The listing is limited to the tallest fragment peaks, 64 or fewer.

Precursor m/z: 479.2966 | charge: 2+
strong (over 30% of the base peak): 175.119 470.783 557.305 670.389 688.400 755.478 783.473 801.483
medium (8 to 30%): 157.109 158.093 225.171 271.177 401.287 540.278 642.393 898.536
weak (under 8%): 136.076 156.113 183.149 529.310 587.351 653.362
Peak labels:
y1 +R	175.119
y3 +IL	401.287
y5 +GE	587.351
y6 +T	688.400
y7 +L	801.483
b5	557.305
b6 +I	670.389
b7 +L	783.473
y1-H2O	157.109
y1-NH3	158.093
y2-NH3	271.177
b5-NH3	540.278
b6-NH3	653.362
a5	529.310
a6	642.393
a7	755.478
parent-NH3^2+	470.783
Peptide: RLTGEILR [99%]
Elemental formula: C41H76N14O12
Mass error: +2.0 ppm
Intensity explained: 90%
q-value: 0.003
Neutral mass: 956.579 Da
Stretches of unproven order: G4-E5

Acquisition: Digestion was done with trypsin. Instrument used: Q Exactive HF.